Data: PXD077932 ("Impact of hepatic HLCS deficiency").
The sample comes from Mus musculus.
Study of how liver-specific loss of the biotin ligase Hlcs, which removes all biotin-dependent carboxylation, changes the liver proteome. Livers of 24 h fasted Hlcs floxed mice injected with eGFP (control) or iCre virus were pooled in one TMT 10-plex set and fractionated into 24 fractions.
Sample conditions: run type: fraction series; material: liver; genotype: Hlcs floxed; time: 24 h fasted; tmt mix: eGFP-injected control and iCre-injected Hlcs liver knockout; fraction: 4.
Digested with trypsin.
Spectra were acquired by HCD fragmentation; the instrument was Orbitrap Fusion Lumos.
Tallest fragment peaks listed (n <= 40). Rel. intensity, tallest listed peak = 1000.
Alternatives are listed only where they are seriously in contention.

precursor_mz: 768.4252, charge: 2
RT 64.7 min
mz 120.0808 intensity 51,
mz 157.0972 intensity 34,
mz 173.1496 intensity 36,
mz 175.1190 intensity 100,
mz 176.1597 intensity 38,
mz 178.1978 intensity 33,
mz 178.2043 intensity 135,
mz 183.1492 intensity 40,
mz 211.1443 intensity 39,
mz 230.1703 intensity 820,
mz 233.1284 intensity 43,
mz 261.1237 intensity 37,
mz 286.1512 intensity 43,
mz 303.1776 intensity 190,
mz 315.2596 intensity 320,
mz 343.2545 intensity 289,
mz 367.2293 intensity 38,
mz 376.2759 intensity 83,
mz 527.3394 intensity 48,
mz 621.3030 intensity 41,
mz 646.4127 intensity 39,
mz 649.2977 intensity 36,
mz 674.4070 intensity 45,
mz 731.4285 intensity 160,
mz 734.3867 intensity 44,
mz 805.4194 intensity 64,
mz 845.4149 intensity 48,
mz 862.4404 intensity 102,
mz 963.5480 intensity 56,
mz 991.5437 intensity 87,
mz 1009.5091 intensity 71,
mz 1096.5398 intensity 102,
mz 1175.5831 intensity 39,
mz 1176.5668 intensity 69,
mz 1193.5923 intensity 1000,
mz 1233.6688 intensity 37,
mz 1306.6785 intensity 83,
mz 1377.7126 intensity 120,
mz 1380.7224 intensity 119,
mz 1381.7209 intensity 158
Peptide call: [TMT6plex]-LPSFGPYLEQR (99%)
Calculated mass: 1534.8347 Da
Matched intensity: 79%
Backbone bonds with an ion: 8 of 10
Taxon: Mus musculus
Residues the ladder does not order: P6-Y7, L8-E9
Matched peaks: 120.0808 is imm(F), 175.1190 is y1, 230.1703 is intact tag, 233.1284 is int. PY-CO, 261.1237 is int. PY, 286.1512 is y2-NH3, 303.1776 is y2, 315.2596 is a1, 343.2545 is b1, 527.3394 is b3, 646.4127 is a4, 649.2977 is int. PSFGPY, 674.4070 is b4, 731.4285 is b5, 805.4194 is y6, 845.4149 is y7-NH3, 862.4404 is y7, 963.5480 is a7, 991.5437 is b7, 1009.5091 is y8, 1096.5398 is y9, 1175.5831 is y10-H2O, 1176.5668 is y10-NH3, 1193.5923 is y10, 1233.6688 is b9